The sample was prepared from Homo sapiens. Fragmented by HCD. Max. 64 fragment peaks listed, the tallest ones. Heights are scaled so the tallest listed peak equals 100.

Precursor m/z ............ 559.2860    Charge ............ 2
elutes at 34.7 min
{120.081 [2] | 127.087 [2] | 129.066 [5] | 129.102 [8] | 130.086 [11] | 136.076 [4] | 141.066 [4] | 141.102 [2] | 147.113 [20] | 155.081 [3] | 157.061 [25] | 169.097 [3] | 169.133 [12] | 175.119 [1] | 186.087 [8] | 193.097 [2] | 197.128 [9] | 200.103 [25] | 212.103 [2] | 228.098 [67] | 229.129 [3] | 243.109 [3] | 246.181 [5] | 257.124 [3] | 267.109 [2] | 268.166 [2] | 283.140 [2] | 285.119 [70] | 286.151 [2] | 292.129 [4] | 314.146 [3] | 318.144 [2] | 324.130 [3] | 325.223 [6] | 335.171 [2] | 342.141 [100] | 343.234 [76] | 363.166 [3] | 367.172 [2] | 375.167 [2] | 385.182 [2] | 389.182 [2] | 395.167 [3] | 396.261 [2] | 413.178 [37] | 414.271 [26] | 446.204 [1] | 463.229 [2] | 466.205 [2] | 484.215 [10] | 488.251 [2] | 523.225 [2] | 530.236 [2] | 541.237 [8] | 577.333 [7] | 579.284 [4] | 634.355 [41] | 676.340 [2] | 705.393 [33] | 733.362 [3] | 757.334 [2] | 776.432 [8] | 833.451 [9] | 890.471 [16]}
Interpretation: (ac)-GGAGGAAGYAPVK - secure, 99%
Modified residues: acetylation on the N-terminus; Formula: C49H76N14O16; Theoretical neutral mass: 1116.5564 Da; Error: +1.0 ppm; Matched intensity: 93%; Backbone bonds with an ion: 11 of 12; From protein: Collagen alpha-2(VIII) chain (COL8A2, P25067); Position in protein: 30-42; Taxon: Homo sapiens; Precursor neutral mass: 1116.557 Da
What each peak is: y1 +K at 147.113, y2 +V at 246.181, y3 +P at 343.234, y4 +A at 414.271, y5 +Y at 577.333, y6 +G at 634.355, y7 +A at 705.393, y8 +A at 776.432, y9 +G at 833.451, y10 +G at 890.471, b2 +(ac)-GG at 157.061, b3 +A at 228.098, b4 +G at 285.119, b5 +G at 342.141, b6 +A at 413.178, b7 +A at 484.215, b8 +G at 541.237, y1-H2O at 129.102, y1-NH3 at 130.086, y3-H2O at 325.223, y4-H2O at 396.261, b4-H2O at 267.109, b5-H2O at 324.130, b6-H2O at 395.167, b7-H2O at 466.205, b8-H2O at 523.225, a2 at 129.066, a3 at 200.103, a4 at 257.124, a5 at 314.146, a6 at 385.182, int(AP-CO) at 141.102, int(AP) at 169.097, int(PV-CO) at 169.133, int(GAG) at 186.087, int(PV) at 197.128, int(GAGG) at 243.109, int(APV) at 268.166, int(AGY) at 292.129, int(AAGY) at 363.166, int(GYAP) at 389.182, imm(Y) at 136.076